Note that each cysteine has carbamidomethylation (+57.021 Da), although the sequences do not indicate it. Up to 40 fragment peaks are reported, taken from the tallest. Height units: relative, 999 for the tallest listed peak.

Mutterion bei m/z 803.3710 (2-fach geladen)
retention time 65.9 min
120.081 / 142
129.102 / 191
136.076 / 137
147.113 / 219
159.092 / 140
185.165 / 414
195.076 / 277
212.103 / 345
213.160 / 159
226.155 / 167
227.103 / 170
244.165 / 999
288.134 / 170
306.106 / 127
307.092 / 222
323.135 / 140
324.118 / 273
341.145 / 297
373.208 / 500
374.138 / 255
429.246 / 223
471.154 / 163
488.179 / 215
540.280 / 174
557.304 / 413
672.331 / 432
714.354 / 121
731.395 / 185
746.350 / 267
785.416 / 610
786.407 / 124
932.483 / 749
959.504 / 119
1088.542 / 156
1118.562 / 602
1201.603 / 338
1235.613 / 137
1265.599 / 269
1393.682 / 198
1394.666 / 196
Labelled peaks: y1 at 147.113 | y2 at 244.165 | y4 at 429.246 | y5 at 557.304 | y6 at 672.331 | y7 at 785.416 | y8 at 932.483 | y9 at 1118.562 | y10 at 1265.599 | y12++ at 746.350 | b2 at 212.103 | b3 at 341.145 | b4 at 488.179 | y1-H2O at 129.102 | y2-H2O at 226.155 | y5-NH3 at 540.280 | y10-CH4SO at 1201.603 | y12-CH4SO++ at 714.354 | b2-NH3 at 195.076 | b3-H2O at 323.135 | b3-NH3 at 324.118 | b4-NH3 at 471.154 | internal PE at 227.103 | internal PEM(ox) at 374.138 | immonium F at 120.081 | immonium W at 159.092
Putative peptide: NPEM(ox)WFLDQGQPK
Estimated probability: 99%
Formula: C72H104N18O22S
Calculated mass: 1604.7293 Da
Precursor error: -1.2 ppm
Explained intensity: 74%
Bonds covered: 11 of 12
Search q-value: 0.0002
Protein match: Exo-1,4-beta glucosidase (PBR_0352, D8DY03)
Location: 448-460
Organism: Segatella baroniae
Observed mass: 1604.727 Da
Probable co-eluting peptide: VIGTFEDITASVPEK, 2+, precursor 803.42. Ions: b2 at 213.160 | y3 at 373.208 | y7 at 731.395 | y9 at 959.504 | y10 at 1088.542 | y11 at 1235.613 | y13 at 1393.682

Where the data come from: Origin (species): Segatella baroniae B14. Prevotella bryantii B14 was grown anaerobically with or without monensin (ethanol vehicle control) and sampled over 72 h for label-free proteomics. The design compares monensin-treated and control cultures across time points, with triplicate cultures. Conditions of this sample: strain: B14; material: cells; medium: M2-B. The digestion used trypsin. Spectra from Q Exactive HF, fragmentation method HCD.